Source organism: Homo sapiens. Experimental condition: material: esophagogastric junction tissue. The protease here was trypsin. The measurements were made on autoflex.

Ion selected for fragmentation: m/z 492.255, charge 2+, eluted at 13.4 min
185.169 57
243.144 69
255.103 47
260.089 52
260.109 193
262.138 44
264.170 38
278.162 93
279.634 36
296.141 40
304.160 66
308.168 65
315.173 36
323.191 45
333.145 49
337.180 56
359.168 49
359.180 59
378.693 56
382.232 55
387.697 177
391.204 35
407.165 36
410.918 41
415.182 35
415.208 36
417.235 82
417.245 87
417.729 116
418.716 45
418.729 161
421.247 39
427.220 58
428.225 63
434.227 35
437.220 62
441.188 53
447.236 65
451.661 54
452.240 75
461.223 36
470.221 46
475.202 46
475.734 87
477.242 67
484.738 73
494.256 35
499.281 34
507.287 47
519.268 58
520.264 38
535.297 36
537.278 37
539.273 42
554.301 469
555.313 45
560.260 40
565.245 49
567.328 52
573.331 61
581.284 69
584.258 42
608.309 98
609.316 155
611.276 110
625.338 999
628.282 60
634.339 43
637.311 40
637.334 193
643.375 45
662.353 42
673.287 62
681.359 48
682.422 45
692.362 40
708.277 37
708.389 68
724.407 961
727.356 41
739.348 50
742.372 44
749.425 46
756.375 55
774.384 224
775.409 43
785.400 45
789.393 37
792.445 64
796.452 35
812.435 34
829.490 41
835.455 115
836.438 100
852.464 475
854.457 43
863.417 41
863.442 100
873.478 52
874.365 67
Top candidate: MQVAHLER
How sure: 0.99
Other possibilities: n/a
Monoisotopic mass: 982.5018 Da
Explained intensity: 38%
Backbone bonds with an ion: 6 of 7
From protein: ATP-dependent RNA helicase DHX15 (DHX15, O43143)
Location: 699-706
Measured neutral mass: 982.495 Da
Specificity: one end was not made by the enzyme
Order taken from the database: E7-R8
Marked peaks: y2 = 304.160, internal-VAH = 308.168, y3 = 417.245, y7-18(2+) = 417.729, y4-17 = 537.278, y4 = 554.301, y5-17 = 608.309, y5 = 625.338, y6 = 724.407, y7 = 852.464